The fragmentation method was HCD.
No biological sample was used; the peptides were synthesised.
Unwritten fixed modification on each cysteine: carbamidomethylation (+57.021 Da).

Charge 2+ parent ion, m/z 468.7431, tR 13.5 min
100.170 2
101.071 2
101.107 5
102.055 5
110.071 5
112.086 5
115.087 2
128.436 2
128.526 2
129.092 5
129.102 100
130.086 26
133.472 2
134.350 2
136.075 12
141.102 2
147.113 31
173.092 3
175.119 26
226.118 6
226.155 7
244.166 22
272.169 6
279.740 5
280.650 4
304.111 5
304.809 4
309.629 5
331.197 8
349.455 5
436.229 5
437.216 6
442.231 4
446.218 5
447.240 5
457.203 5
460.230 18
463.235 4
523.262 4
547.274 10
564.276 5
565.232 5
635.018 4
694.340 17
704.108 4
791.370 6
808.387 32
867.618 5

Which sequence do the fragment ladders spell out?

The precursor sits at m/z 468.7431 with charge 2+, so the neutral mass is 935.472 Da.

The y ladder begins at 19.018 (water plus a proton) and is read from the C-terminus:
y1 147.113: +128.095 = K
y2 244.166: +97.053 = P
y3 331.197: +87.031 = S
y5 547.274: +216.077 = tentatively D + T, or E + S, order unknown
y6 694.340: +147.066 = F
y7 808.387: +114.047 = N
Step from the last y ion to MH+: 128.09 = K

Result: KNF<216.077>SPK, incomplete where a mass is shown.

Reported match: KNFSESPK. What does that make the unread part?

216.077 Da is SE, whose residues add up to 216.075.
The whole peptide comes to 935.471 Da, against 935.472 measured.

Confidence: very high
Annotation:
mz,ion
101.107,a1
102.055,E immonium
129.102,y1-H2O
130.086,y1-NH3
147.113,y1
226.118,b2-NH3
226.155,y2-H2O
244.166,y2
331.197,y3
442.231,y4-H2O
460.230,precursor-NH3(2+)
547.274,y5
694.340,y6
808.387,y7